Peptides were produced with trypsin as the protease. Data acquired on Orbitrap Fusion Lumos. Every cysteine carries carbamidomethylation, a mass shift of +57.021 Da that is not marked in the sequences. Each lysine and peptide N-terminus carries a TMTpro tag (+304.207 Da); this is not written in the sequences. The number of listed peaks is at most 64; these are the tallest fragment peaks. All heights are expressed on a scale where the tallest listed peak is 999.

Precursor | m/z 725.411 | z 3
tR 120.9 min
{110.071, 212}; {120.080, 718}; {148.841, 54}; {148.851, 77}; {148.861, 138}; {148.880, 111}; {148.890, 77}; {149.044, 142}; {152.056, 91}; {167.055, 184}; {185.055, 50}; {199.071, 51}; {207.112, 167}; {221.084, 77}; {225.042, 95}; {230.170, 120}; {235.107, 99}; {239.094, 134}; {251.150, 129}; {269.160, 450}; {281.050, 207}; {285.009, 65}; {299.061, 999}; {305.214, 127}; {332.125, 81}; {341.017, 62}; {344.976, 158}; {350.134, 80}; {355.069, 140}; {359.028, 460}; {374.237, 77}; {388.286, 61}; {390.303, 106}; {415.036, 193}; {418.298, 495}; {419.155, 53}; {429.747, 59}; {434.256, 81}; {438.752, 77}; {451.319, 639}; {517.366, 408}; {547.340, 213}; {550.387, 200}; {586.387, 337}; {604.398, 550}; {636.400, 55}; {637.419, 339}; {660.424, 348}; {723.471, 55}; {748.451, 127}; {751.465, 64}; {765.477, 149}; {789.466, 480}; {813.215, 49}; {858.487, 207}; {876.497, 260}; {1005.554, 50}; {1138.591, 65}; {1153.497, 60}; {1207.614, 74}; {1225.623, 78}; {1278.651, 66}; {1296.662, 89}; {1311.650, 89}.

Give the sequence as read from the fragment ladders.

Converting the precursor at m/z 725.411 (3+) to neutral mass gives 2173.211 Da.

y fragments, read from the C-terminus, starting with one water and one proton (19.018):
y1 451.319: +432.301 = K(+304.21)
y2 550.387: +99.068 = V
y3 637.419: +87.032 = S
y4 765.477: +128.058 = Q
Final y -> MH+: 1408.74 = a stretch that the mass alone does not identify

Reading from the N-terminal end, the b series starts at a proton (1.007):
b1 434.256: +433.249 = E with the terminal +304.21
b2 547.340: +113.084 = L/I
b3 660.424: +113.084 = L/I
b4 789.466: +129.042 = E
b5 876.497: +87.031 = S
b7 1138.591: +262.094 = a gap consistent with D + F, or M + M
b8 1225.623: +87.032 = S
b9 1296.662: +71.039 = A

Joining the ladders at b 1296.662 and y 765.477: 113.09 = L/I

Partial sequence: ELLES[262.094]SALQSVK. Leu and Ile weigh the same, so both are written L.

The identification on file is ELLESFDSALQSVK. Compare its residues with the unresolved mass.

- FD: calculated 262.095, observed 262.094
Total: 2173.213 Da calculated, 2173.211 Da from the precursor.

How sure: very high
Assignments: imm. F 120.08 | whole tag 305.21 | internal-SFD-H2O 332.13 | internal-SFD 350.13 | y4-H2O^2 374.24 | b1 434.26 | y1 451.32 | b2 547.34 | y2 550.39 | y3 637.42 | b3 660.42 | y4-NH3 748.45 | y4 765.48 | b4 789.47 | b5-H2O 858.49 | b5 876.50 | b6-H2O 1005.55 | b7 1138.59 | b8-H2O 1207.61 | b8 1225.62 | b9-H2O 1278.65 | b9 1296.66